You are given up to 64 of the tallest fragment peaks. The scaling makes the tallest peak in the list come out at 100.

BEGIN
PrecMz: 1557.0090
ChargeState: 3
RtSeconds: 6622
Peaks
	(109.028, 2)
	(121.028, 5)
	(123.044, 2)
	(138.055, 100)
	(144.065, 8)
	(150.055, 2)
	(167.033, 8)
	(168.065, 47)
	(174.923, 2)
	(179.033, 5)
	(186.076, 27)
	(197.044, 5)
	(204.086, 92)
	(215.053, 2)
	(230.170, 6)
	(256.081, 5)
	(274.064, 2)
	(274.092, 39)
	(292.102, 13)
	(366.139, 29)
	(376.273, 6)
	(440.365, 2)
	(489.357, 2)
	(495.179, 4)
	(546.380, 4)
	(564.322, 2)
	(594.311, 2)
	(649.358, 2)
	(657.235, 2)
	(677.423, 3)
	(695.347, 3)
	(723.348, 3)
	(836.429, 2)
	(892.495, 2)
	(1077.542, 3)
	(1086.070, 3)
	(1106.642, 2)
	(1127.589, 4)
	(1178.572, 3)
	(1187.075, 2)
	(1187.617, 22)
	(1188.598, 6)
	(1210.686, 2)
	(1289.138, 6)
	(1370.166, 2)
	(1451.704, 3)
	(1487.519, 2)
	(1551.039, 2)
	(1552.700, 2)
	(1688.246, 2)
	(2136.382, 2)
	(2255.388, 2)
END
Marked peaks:
376.273,y1
489.357,y2
546.380,y3
677.423,y4
1106.642,y8
594.311,b3
723.348,b4
836.429,b5
138.055,ox HexNAc fragment
144.065,ox HexNAc fragment
168.065,ox HexNAc-2H2O
186.076,ox HexNAc-H2O
204.086,ox HexNAc
274.092,ox NeuAc-H2O
292.102,ox NeuAc
366.139,ox HexHexNAc
657.235,ox HexHexNAcNeuAc
1086.070,Y0^2+
1187.617,Y1^2+
1289.138,Y2^2+
1370.166,Y3^2+
230.170,tag ion
Assignment: [TMT6plex]-SNYELN[Glycan:HexNAc4Hex5NeuAc3]DTLSQMGIK[TMT6plex] at M+2, very likely
Modifications: a TMT 6/10/11-plex tag on the N-terminus, an N-glycan of composition HexNAc4Hex5NeuAc3 on N6 and a TMT 6/10/11-plex tag on K15
Backbone bonds with an ion: 8 of 14
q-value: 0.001
Precursor neutral mass: 4668.005 Da (M+2 peak)

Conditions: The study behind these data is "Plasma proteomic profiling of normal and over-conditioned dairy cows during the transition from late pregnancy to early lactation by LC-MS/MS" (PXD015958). The origin of the sample is Bos taurus. Experimental condition: strain: Holstein; material: blood plasma. For digestion, trypsin was used. Measurements were performed with Q Exactive Plus as the instrument.